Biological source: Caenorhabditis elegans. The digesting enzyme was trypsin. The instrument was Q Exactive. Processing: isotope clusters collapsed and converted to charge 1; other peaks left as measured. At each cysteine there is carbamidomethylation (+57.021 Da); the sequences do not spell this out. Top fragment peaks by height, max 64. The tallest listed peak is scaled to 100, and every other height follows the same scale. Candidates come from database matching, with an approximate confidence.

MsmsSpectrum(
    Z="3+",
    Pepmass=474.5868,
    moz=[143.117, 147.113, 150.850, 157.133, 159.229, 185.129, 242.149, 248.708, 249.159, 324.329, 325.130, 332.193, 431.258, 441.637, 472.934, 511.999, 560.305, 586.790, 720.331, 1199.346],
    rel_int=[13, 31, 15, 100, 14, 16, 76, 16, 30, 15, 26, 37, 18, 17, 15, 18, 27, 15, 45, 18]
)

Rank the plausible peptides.
* AIIQYLCEVANK [almost certain, 99%]

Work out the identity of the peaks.
147.11	y1
157.13	a2
185.13	b2
242.15	internal-IQ
332.19	y3
431.26	y4
560.31	y5
720.33	y6

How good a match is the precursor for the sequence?
We calculate m/z 474.5868, so the error is +0.1 ppm.